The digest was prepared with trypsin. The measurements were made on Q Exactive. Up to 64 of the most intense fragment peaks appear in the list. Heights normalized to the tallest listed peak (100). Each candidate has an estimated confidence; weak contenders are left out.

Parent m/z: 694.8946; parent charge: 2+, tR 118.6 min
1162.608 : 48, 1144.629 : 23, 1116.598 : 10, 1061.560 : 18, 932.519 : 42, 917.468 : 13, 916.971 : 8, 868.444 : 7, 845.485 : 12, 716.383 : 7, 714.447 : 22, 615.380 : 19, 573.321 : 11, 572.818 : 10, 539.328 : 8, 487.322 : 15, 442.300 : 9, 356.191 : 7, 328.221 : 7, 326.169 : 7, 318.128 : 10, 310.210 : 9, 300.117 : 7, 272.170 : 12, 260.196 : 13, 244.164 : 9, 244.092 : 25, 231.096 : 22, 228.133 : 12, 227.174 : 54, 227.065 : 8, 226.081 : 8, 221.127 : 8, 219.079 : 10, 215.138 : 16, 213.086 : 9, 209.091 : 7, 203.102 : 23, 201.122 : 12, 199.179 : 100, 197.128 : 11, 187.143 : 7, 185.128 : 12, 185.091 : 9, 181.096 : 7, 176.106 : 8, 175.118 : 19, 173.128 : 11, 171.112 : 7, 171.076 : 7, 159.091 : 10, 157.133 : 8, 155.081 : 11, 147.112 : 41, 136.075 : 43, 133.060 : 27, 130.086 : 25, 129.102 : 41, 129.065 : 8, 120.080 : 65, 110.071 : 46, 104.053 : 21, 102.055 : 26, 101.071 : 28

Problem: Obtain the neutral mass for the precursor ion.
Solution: 1387.775 Da, the result of (m/z minus 1.00728) times 2.

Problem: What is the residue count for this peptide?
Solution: Its length is 12 residues.

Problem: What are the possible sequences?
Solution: ILTESMVQNLIK
Certainty: 0.99
Competing matches: -

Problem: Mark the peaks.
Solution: 147.112 y1 +K, 260.196 y2 +I, 487.322 y4 +NL, 615.380 y5 +Q, 714.447 y6 +V, 845.485 y7 +M, 932.519 y8 +S, 1061.560 y9 +E, 1162.608 y10 +T, 227.174 b2 +IL, 328.221 b3 +T, 129.102 y1-H2O, 130.086 y1-NH3, 310.210 b3-H2O, 199.179 a2, 300.117 int. TES-H2O, 318.128 int. TES, 356.191 int. QNL, 101.071 imm(Q), 102.055 imm(E), 104.053 imm(M)

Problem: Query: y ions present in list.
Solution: y1, y2, y4, y5, y6, y7, y8, y9 and y10.

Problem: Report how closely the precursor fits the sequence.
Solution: The theoretical m/z is 694.8945, which gives an error of +0.1 ppm.

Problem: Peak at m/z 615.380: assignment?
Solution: m/z 615.380 corresponds to y5, i.e. the last 5 residues (QNLIK), charge 1+.

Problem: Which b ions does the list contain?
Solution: b2 and b3.